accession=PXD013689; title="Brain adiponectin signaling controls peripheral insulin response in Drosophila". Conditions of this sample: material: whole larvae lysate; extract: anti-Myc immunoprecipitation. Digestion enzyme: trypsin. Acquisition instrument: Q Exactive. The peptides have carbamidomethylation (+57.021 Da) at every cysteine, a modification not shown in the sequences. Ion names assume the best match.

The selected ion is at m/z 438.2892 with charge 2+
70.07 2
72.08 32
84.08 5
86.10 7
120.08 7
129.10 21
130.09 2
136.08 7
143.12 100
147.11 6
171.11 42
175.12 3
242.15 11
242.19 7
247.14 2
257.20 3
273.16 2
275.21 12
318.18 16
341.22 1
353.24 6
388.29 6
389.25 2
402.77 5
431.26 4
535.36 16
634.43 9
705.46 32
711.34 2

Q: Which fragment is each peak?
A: 147.11 = y1 +K, 275.21 = y2 +K, 388.29 = y3 +L, 535.36 = y4 +F, 634.43 = y5 +V, 705.46 = y6 +A, 353.24 = y6++, 402.77 = y7++ +V, 171.11 = b2 +AV, 242.15 = b3 +A, 341.22 = b4 +V, 129.10 = y1-H2O, 130.09 = y1-NH3, 257.20 = y2-H2O, 143.12 = a2, 242.19 = LK internal, 247.14 = VF internal, 318.18 = AVF internal, 389.25 = FLK internal, 431.26 = AVFL internal, 72.08 = imm. V, 84.08 = imm. K-NH3, 86.10 = imm. L/I, 120.08 = imm. F

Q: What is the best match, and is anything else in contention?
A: AVAVFLKK
Certainty: very high, 99%

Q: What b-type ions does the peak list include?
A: b2, b3 and b4.

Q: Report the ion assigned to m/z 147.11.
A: m/z 147.11 = y1; the last residue (K), charge 1+.